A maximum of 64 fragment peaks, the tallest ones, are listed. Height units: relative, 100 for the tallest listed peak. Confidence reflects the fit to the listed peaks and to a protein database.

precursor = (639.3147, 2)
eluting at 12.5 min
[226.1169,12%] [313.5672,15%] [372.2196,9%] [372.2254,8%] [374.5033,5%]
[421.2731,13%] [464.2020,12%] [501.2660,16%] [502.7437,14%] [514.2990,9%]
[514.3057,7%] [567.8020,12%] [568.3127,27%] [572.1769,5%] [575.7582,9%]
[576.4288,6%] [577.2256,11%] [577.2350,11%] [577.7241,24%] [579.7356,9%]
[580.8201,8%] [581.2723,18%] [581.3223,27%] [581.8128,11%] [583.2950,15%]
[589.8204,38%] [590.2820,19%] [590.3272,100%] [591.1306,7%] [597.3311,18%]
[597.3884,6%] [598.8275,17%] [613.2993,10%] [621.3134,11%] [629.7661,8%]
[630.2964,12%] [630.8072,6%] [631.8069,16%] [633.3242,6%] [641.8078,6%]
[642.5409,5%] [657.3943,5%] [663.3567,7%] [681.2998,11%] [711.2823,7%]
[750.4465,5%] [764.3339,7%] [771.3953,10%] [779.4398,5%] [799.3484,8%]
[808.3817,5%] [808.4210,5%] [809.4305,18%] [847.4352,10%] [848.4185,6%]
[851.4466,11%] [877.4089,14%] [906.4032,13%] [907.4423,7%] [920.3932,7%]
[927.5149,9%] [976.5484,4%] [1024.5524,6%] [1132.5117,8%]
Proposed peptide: KGSQLS[+79.9663]PQPQK
Assignment confidence: 0.90
Chemical formula: C51H89N16O20P | Protein: Alpha-protein kinase 3 (ALPK3, Q96L96) | Protein positions: 1648-1658 | Protein's organism: Homo sapiens | Measured neutral mass: 1276.615 Da | Order not shown by the fragments: K1-Q4, P7-Q8, P9-K11
Fragment ions: 372.2254 y3, 597.3311 y5, 764.3339 y6, 877.4089 y7, 514.2990 b5, 681.2998 b6, 906.4032 b8, 779.4398 y7-H3PO4, 1132.5117 y10-NH3, 808.4210 b8-H3PO4, 590.3272 precursor-H3PO4++, 630.8072 precursor-NH3++

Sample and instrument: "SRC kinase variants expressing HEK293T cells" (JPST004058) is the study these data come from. The material is from Homo sapiens. The sample: strain: HEK293T; material: cell lysate; extract: TiO2 phosphopeptide enrichment. Proteolysis: trypsin.